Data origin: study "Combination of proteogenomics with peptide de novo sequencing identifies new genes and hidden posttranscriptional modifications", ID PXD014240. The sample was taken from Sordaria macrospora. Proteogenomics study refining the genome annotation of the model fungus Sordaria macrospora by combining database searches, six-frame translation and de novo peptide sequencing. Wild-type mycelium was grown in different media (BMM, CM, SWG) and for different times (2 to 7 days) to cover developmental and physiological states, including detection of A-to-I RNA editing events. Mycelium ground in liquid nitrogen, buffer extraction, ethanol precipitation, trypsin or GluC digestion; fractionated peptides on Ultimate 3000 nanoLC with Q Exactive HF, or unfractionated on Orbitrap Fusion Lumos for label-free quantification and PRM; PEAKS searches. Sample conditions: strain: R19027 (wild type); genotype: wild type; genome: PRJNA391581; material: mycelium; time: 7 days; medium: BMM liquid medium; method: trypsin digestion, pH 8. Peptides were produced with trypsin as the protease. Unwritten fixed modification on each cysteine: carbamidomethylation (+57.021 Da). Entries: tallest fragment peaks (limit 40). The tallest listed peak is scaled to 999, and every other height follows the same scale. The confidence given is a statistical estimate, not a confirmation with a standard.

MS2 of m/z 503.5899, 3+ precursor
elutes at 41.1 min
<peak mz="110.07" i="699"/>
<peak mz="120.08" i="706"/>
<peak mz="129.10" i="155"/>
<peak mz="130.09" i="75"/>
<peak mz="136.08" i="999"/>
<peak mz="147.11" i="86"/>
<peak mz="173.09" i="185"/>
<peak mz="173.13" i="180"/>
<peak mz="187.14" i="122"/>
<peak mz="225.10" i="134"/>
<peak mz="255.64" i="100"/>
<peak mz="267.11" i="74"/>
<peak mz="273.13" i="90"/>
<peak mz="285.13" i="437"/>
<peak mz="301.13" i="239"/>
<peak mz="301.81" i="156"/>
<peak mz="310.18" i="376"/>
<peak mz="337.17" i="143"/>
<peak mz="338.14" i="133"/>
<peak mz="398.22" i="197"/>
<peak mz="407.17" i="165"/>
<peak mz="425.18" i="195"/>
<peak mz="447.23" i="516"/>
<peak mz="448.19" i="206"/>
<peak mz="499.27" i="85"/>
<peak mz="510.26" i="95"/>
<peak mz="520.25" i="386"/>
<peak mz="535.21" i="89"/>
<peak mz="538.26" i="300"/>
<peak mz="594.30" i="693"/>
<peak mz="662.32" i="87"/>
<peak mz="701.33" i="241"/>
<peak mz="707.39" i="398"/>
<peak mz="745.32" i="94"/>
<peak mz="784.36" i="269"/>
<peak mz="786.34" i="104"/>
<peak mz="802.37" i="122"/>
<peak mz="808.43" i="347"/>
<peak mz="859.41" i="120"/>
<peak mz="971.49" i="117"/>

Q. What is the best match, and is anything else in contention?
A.
1. AEHSLYTLFHYK, almost certain

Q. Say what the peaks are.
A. immonium Y 136.08; immonium F 120.08; immonium H 110.07; y4 594.30; y3 447.23; internal FH 285.13; y5 707.39; b5-18 520.25; y2 310.18; y6 808.43; b5 538.26; b7-18 784.36; b6 701.33; internal HY 301.13; internal LFH 398.22; b4 425.18; a2 173.09; b4-18 407.17; y1-18 129.10; internal HS 225.10; b3 338.14; b7 802.37; y7 971.49; a5 510.26; internal HY-28 273.13; y1 147.11; internal TLFH 499.27; y1-17 130.09; internal EH 267.11